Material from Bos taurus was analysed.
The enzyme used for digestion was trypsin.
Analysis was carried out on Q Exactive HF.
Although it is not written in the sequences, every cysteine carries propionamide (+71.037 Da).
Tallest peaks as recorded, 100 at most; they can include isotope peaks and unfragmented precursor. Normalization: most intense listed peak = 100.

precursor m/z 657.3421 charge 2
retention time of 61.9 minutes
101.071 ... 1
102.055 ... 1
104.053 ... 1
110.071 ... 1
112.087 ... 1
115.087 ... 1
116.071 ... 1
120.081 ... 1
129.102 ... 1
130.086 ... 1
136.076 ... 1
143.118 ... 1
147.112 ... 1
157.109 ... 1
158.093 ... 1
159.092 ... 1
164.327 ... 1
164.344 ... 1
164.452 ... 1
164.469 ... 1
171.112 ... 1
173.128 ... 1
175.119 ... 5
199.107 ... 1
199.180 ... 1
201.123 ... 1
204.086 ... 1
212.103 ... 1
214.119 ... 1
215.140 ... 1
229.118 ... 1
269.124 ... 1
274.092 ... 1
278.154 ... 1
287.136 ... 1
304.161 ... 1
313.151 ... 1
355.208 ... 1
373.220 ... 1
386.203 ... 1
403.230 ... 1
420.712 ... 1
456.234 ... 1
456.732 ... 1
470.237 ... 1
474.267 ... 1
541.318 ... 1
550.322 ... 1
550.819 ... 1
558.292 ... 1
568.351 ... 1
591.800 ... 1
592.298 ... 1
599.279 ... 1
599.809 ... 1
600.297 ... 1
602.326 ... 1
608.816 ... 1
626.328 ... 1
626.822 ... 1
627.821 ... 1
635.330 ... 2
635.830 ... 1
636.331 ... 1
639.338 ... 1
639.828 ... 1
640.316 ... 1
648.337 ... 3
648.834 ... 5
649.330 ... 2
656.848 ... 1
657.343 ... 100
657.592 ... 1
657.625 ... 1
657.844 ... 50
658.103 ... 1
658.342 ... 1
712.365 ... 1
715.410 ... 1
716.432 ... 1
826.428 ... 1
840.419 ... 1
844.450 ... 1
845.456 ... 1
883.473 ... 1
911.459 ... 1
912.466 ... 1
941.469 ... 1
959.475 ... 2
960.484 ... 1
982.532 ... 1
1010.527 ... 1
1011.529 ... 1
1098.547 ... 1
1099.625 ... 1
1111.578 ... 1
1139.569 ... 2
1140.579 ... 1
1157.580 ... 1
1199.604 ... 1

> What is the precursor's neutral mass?
That works out to 1312.670 Da: (m/z − 1.00728) × 2.

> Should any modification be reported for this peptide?
No reportable modification.

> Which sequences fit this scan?
1. PTRDEIQAVER	99%

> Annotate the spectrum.
101.071  Imm-Q
102.055  Imm-E
112.087  Imm-R-NH3
157.109  y1-H2O+
158.093  y1-NH3+
171.112  a2+
175.119  y1+
199.107  b2+
201.123  internal VE-CO
229.118  internal VE
287.136  y2-NH3+
304.161  y2+
355.208  b3+
386.203  y3-NH3+
403.230  y3+
420.712  b7++
456.234  b8++
456.732  b8++ isotope
470.237  b4+
474.267  y4+
558.292  y9++
599.279  b5+
599.809  y10-H2O++
600.297  y10-NH3++
602.326  y5+
608.816  y10++
648.337  precursor-H2O++
648.834  precursor-NH3++
649.330  precursor-NH3++ isotope
657.343  precursor++
657.844  precursor++ isotope
658.342  precursor++ 2nd isotope
712.365  b6+
715.410  y6+
840.419  b7+
844.450  y7+
845.456  y7+ isotope
911.459  b8+
912.466  b8+ isotope
941.469  y8-H2O+
959.475  y8+
960.484  y8+ isotope
982.532  a9+
1010.527  b9+
1011.529  b9+ isotope
1098.547  y9-NH3+
1111.578  a10+
1139.569  b10+
1140.579  b10+ isotope
1199.604  y10-NH3+

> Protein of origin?
Cytoplasmic aconitate hydratase (ACO1, Q0VCU1), residues 591 to 601.

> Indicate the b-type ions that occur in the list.
b2, b3, b4, b5, b6, b7, b8, b9 and b10.

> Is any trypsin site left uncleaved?
1 altogether: after R3.